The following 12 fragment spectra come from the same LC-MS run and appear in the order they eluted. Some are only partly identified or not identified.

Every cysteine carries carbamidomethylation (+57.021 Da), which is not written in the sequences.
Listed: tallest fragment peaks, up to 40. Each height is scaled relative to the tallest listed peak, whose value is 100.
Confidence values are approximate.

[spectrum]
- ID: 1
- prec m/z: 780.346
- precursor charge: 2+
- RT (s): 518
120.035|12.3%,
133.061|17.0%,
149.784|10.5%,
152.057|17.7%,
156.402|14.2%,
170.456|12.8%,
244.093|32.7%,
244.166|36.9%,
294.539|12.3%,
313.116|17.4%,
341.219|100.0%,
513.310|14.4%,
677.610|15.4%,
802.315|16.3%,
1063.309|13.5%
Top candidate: DQSSQGDEEKDPPK
Confidence: 0.60
Other candidates: none
Neutral mass: 1558.677 Da
Labelled peaks: 244.166 y2, 341.219 y3, 244.093 b2, 313.116 b3-18

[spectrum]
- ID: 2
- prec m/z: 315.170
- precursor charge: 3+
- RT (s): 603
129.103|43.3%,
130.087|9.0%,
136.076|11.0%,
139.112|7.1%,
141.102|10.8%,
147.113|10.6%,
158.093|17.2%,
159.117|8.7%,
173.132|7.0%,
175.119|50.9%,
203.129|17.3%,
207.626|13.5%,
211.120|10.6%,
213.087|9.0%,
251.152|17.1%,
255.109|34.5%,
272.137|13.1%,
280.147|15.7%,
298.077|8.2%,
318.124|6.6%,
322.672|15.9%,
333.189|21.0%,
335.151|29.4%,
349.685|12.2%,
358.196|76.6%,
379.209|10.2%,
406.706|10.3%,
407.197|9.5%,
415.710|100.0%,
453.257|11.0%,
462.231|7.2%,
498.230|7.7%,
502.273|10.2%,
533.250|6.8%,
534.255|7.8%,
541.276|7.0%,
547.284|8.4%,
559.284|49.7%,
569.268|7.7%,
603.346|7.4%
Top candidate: IDRPEASR
Confidence: 0.99
Other candidates: none
Source protein: von Willebrand factor (VWF, P04275)
Organism: Homo sapiens
Neutral mass: 942.488 Da
Labelled peaks: 175.119 y1, 333.189 y3, 462.231 y4, 559.284 y5, 280.147 y5^2, 358.196 y6^2, 415.710 y7^2, 158.093 y1-17, 541.276 y5-18, 349.685 y6-17^2, 406.706 y7-18^2, 407.197 y7-17^2, 272.137 int DR, 498.230 int DRPE

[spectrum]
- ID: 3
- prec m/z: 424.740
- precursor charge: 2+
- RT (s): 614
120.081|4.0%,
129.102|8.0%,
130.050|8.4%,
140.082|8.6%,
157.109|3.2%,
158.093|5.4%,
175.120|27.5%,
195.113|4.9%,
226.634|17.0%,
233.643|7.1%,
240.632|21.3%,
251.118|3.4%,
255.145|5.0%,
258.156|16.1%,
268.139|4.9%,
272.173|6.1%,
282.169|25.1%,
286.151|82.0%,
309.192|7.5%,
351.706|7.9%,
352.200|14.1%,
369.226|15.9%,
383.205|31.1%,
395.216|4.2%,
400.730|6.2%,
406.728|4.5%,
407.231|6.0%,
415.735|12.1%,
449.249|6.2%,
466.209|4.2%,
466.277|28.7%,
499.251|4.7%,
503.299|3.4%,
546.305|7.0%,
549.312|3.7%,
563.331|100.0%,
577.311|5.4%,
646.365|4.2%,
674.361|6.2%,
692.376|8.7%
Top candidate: unassigned
Neutral mass: 847.465 Da

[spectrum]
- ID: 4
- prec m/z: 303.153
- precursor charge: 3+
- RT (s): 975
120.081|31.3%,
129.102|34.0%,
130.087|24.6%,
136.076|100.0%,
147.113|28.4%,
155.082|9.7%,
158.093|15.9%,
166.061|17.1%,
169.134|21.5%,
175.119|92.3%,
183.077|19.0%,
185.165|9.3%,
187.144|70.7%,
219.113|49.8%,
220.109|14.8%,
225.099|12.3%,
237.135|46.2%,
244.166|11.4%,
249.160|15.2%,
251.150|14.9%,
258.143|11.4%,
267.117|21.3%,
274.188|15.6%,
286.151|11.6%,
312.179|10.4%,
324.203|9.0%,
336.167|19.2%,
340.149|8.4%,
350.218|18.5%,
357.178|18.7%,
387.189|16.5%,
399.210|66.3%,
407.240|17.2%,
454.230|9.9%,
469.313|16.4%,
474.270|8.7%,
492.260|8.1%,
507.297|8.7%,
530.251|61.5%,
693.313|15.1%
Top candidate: TLYMSHR
Confidence: 0.99
Other candidates: none
Source protein: Extended synaptotagmin-1 (ESYT1, Q9BSJ8)
Organism: Homo sapiens
Neutral mass: 906.437 Da
Labelled peaks: 175.119 y1, 312.179 y2, 399.210 y3, 530.251 y4, 693.313 y5, 158.093 y1-17, 187.144 a2, 454.230 prec^2, 225.099 int SH, 136.076 imm. Y

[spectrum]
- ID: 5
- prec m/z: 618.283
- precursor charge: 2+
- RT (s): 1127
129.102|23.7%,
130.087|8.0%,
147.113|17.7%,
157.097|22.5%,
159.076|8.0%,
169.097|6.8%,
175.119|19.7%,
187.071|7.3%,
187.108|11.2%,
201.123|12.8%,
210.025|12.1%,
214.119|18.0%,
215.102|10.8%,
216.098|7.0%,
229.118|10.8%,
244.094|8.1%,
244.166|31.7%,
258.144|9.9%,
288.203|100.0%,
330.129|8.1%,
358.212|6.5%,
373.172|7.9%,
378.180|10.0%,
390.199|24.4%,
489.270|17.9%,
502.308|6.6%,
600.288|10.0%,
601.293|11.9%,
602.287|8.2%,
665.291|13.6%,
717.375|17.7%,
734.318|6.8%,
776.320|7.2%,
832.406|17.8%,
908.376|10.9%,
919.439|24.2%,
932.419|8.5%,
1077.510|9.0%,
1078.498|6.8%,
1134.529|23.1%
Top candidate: VDIDQGADM[+15.9949]QK
Confidence: 0.90
Other candidates: none
Source protein: Integrin alpha-7 (ITGA7, Q13683)
Organism: Homo sapiens
Neutral mass: 1234.551 Da
Labelled peaks: 147.113 y1, 665.291 y6, 908.376 y8, 215.102 b2, 129.102 y1-18, 130.087 y1-17, 258.144 y2-17, 601.293 y6-64, 776.320 y7-17, 187.108 a2
Likely co-fragmented peptide: VGGTSDVEVNEK, 2+, precursor 617.30. Ions: 157.097 b2, 214.119 b3, 390.199 y3, 489.270 y4, 717.375 y6, 832.406 y7, 919.439 y8, 1077.510 y10, 1134.529 y11

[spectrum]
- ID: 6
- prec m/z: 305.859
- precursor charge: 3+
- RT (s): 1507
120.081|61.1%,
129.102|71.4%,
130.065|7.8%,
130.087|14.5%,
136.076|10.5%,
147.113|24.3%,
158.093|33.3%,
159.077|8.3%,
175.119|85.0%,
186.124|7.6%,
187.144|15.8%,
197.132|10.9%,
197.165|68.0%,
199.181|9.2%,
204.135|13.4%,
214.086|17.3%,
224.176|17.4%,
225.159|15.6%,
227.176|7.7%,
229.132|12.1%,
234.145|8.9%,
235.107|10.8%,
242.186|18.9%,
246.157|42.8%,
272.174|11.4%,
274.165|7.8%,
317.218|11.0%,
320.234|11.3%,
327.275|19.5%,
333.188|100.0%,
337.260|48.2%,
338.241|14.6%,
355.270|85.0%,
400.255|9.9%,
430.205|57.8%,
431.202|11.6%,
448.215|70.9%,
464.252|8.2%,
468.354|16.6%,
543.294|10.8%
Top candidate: KLILDSAR
Confidence: 0.99
Other candidates: none
Source protein: Transketolase (TKT, P29401)
Organism: Homo sapiens
Neutral mass: 914.555 Da
Labelled peaks: 175.119 y1, 246.157 y2, 333.188 y3, 448.215 y4, 242.186 b2, 355.270 b3, 468.354 b4, 158.093 y1-17, 229.132 y2-17, 430.205 y4-18, 543.294 y5-18, 224.176 b2-18, 225.159 b2-17, 337.260 b3-18, 338.241 b3-17, 327.275 a3, 159.077 int SA, 199.181 int LI-28, 227.176 int LI

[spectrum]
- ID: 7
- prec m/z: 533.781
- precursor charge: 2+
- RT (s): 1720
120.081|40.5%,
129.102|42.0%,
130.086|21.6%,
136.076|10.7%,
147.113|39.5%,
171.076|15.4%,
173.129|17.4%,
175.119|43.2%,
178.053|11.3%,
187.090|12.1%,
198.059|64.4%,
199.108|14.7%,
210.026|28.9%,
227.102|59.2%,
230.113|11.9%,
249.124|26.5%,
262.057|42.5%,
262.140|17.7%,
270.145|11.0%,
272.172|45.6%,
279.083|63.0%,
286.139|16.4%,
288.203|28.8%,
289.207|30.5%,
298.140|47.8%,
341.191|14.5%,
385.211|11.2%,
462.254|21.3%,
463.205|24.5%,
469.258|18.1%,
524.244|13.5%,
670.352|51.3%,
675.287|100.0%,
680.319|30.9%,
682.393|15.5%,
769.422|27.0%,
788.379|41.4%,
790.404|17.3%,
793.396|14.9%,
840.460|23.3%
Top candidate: SPSLERSYK
Confidence: 0.70
Other candidates: YLGDRVSEK [0.05]
More than one peptide fits the precursor and some of the fragments.
Neutral mass: 1065.547 Da
Labelled peaks under the best match: 147.113 y1, 385.211 b4, 670.352 b6, 129.102 y1-18, 130.086 y1-17, 136.076 imm. Y

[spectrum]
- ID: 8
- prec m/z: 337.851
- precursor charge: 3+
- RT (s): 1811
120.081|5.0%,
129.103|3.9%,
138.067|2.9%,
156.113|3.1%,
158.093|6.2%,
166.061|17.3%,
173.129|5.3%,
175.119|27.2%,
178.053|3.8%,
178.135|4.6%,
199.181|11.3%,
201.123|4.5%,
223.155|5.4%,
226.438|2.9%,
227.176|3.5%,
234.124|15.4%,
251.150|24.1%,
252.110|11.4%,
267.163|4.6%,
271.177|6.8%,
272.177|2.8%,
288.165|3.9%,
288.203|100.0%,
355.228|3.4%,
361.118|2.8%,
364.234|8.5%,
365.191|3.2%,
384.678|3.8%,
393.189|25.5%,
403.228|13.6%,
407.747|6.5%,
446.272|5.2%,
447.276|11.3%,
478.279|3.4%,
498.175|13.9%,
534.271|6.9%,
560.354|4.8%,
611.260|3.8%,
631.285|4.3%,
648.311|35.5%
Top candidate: LIHNMDLR
Confidence: 0.99
Other candidates: none
Source protein: Hormone-sensitive lipase (LIPE, Q05469)
Organism: Homo sapiens
Neutral mass: 1010.531 Da
Labelled peaks: 175.119 y1, 288.203 y2, 403.228 y3, 534.271 y4, 648.311 y5, 393.189 y6^2, 227.176 b2, 364.234 b3, 478.279 b4, 158.093 y1-17, 271.177 y2-17, 631.285 y5-17, 384.678 y6-17^2, 199.181 a2, 223.155 int IH-28, 251.150 int IH, 252.110 int HN, 361.118 int NMD, 365.191 int IHN, 498.175 int HNMD

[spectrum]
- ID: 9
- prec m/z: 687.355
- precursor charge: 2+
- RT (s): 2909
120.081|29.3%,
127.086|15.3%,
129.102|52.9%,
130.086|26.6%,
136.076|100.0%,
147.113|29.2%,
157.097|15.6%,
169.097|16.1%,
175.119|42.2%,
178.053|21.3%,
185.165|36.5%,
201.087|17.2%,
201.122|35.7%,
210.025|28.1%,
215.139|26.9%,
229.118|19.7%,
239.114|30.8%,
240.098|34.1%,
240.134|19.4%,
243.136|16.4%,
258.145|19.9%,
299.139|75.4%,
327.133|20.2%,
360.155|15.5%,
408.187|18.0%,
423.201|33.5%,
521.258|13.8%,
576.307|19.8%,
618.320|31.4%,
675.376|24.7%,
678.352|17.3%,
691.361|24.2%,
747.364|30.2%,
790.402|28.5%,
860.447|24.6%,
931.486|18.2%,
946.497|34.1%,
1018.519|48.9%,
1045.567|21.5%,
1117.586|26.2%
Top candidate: QQVSALEGELSGR
Confidence: 0.99
Other candidates: none
Source protein: KN motif and ankyrin repeat domain-containing protein 4 (KANK4, Q5T7N3)
Organism: Homo sapiens
Neutral mass: 1372.695 Da
Labelled peaks: 175.119 y1, 618.320 y6, 747.364 y7, 860.447 y8, 931.486 y9, 1018.519 y10, 1117.586 y11, 239.114 b2-18, 240.098 b2-17, 678.352 prec-18^2, 240.134 int VSA-18, 258.145 int VSA

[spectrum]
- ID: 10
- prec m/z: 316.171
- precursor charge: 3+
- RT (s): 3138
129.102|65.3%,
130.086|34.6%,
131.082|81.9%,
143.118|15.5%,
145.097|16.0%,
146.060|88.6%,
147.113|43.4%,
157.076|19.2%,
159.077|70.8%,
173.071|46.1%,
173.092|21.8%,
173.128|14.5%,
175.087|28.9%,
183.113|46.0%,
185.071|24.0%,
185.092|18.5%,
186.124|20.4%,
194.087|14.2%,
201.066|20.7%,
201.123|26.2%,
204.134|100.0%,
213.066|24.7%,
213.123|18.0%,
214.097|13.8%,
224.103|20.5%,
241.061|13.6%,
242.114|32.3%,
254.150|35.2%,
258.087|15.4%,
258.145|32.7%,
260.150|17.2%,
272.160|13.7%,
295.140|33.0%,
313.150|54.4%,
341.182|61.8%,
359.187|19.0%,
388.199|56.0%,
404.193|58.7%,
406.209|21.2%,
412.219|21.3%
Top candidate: KTAECIPK
Confidence: 0.55
Other candidates: none
Neutral mass: 945.491 Da
Labelled peaks: 147.113 y1, 359.187 y6^2, 129.102 y1-18, 130.086 y1-17, 213.123 b2-17, 412.219 b4-18

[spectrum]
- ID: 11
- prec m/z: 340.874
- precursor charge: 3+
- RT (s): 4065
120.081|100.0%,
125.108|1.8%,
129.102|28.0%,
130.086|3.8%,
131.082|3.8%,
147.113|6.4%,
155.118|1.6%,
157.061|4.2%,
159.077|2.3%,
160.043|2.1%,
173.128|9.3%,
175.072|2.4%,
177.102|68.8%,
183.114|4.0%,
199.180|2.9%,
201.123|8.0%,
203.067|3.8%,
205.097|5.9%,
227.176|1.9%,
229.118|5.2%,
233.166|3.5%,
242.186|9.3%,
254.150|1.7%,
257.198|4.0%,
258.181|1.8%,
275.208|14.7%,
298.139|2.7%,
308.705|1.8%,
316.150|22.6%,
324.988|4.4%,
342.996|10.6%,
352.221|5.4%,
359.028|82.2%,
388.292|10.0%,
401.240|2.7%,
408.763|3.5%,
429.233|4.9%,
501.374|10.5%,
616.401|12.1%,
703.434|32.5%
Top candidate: GFLSDLLKK
Confidence: 0.99
Other candidates: none
Source protein: Calretinin (CALB2, P22676)
Organism: Homo sapiens
Neutral mass: 1019.600 Da
Labelled peaks: 147.113 y1, 275.208 y2, 388.292 y3, 501.374 y4, 616.401 y5, 308.705 y5^2, 703.434 y6, 352.221 y6^2, 408.763 y7^2, 205.097 b2, 129.102 y1-18, 130.086 y1-17, 257.198 y2-18, 258.181 y2-17, 177.102 a2, 173.128 int LS-28, 175.072 int SD-28, 183.114 int LS-18, 199.180 int LL-28, 201.123 int LS, 203.067 int SD, 227.176 int LL, 229.118 int DL, 242.186 int LK, 298.139 int LSD-18, 316.150 int LSD, 429.233 int LSDL, 120.081 imm. F

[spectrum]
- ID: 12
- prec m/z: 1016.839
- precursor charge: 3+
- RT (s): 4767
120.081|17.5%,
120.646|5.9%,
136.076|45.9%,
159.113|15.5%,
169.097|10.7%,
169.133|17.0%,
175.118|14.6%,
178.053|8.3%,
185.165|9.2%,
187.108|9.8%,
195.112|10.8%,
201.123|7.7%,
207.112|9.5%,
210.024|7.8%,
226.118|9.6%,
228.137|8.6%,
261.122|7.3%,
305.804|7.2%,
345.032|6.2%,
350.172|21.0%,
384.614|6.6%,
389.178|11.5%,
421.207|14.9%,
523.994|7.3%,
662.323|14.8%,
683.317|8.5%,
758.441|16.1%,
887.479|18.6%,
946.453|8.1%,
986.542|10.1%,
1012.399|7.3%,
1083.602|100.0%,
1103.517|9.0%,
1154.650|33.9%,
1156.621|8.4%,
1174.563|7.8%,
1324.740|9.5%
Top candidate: SVYAVSSNHSAAYNGTDGLAPVEVEELLR
Confidence: 0.90
Other candidates: none
Source protein: Palmdelphin (PALMD, Q9NP74)
Organism: Homo sapiens
Neutral mass: 3047.495 Da
Labelled peaks: 175.118 y1, 758.441 y6, 887.479 y7, 986.542 y8, 1083.602 y9, 1154.650 y10, 1324.740 y12, 187.108 b2, 350.172 b3, 421.207 b4, 1103.517 b11, 1174.563 b12, 169.097 b2-18, 159.113 a2, 136.076 imm. Y

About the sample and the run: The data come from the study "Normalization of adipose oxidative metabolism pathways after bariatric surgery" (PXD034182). This sample is of Homo sapiens origin. Tissue lysed in 1% sodium deoxycholate, top-12 serum protein depletion, reduction, alkylation, trypsin in-solution digestion, C18 desalting; nanoLC (Easy-nLC1200, C18) coupled to Q Exactive HF, label-free DDA. Recorded for this sample: material: subcutaneous abdominal adipose tissue; clinical group: morbid obesity; time: baseline (at surgery). Enzyme used for proteolysis: trypsin. Spectra were recorded on Q Exactive HF using HCD fragmentation.